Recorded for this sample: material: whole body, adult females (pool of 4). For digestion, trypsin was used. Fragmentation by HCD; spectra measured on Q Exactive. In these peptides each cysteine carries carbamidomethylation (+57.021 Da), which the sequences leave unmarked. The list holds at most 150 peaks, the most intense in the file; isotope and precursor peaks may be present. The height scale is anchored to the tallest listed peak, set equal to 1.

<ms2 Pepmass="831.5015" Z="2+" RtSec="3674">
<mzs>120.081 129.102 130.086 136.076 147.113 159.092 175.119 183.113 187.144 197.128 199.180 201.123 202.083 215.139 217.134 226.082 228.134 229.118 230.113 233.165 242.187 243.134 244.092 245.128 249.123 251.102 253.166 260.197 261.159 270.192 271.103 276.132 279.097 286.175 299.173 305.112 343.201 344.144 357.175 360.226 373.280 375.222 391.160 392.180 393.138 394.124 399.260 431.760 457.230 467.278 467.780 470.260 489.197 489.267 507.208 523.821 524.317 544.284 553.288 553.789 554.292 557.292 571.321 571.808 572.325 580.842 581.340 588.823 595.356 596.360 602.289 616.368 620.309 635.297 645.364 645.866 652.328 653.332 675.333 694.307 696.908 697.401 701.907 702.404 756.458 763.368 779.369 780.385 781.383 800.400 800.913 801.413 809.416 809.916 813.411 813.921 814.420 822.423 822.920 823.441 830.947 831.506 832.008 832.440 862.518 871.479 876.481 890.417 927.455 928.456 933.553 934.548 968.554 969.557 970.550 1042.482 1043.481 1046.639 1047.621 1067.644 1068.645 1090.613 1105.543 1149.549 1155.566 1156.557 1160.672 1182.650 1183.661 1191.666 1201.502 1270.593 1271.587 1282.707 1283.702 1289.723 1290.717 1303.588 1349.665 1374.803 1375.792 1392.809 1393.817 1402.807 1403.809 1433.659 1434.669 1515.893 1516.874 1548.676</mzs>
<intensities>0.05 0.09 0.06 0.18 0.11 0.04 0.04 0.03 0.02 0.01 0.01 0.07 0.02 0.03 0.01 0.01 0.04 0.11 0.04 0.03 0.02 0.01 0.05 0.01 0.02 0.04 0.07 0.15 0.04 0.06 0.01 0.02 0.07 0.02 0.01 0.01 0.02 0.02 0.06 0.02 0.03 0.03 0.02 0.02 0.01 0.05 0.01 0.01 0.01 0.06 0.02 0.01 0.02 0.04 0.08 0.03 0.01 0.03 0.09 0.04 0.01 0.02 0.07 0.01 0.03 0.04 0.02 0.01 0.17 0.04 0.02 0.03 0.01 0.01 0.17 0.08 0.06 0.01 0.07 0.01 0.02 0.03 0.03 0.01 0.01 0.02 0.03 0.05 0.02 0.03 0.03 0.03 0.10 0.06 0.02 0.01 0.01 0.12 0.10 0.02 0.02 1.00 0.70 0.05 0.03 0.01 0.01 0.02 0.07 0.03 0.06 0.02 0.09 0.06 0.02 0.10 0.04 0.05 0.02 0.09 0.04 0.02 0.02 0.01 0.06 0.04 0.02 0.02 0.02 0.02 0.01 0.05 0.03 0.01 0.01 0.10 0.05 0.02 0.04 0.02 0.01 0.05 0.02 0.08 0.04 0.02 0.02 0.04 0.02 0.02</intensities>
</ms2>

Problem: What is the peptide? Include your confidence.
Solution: IRPLDGPLAINEILK
Confidence: 99%

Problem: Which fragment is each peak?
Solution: y1-H2O+ at 129.10, y1-NH3+ at 130.09, y1+ at 147.11, y2-H2O+ at 242.19, b2-NH3+ at 253.17, y2+ at 260.20, b2+ at 270.19, int AIN at 299.17, int INE at 357.18, y3+ at 373.28, b7++ at 375.22, b8++ at 431.76, b9++ at 467.28, b9++ iso1 at 467.78, int INEI at 470.26, b10++ at 523.82, b11++ at 580.84, b11++ iso1 at 581.34, b5+ at 595.36, b5+ iso1 at 596.36, y5+ at 616.37, b12++ at 645.36, b12++ iso1 at 645.87, y13++ at 696.91, b13++ at 701.91, b13++ iso1 at 702.40, parent++ at 831.51, parent++ iso1 at 832.01, b8+ at 862.52, b9+ at 933.55, b10+ at 1046.64, y10+ at 1067.64, y10+ iso1 at 1068.65, b11+ at 1160.67, b12+ at 1289.72, b12+ iso1 at 1290.72, y13-H2O+ at 1374.80, y13+ at 1392.81, y13+ iso1 at 1393.82, b13+ at 1402.81, b13+ iso1 at 1403.81, b14+ at 1515.89

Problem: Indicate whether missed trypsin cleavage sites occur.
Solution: There are none.

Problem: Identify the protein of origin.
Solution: Strictosidine synthase conserved region domain-containing protein (PSYICH_LOCUS11366, A0A9P0D256), residues 42 to 56.

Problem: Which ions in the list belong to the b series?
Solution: b2, b5, b7, b8, b9, b10, b11, b12, b13 and b14.

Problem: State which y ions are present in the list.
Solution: y1, y2, y3, y5, y10 and y13.